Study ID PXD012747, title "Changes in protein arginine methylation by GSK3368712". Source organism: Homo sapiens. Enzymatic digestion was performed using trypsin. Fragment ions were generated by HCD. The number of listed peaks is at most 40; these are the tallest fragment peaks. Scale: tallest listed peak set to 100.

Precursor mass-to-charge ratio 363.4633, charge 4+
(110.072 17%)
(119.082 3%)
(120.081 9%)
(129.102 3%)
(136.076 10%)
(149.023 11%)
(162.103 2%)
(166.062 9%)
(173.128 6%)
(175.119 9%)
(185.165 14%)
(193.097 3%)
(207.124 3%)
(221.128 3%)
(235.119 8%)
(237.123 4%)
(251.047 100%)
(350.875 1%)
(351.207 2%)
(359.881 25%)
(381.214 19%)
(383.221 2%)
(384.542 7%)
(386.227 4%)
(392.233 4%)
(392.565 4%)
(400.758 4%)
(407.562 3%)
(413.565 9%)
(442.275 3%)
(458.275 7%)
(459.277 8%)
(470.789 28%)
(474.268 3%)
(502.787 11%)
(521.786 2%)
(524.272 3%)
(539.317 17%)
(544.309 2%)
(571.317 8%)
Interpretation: VLPHGM(+15.99)GR(+28.03)GLLTR
Chance of being right: 0.80
Runners-up: other 0.20
Neutral mass: 1449.824 Da
Interpreted peaks:
immonium H: 110.07
y1: 175.12
a2: 185.17
y10+++: 381.21
b11+++: 392.57
y7++: 400.76
y11+++: 413.57
y9-CH4SO++: 470.79
y9++: 502.79
y10-CH4SO++: 539.32
y10++: 571.32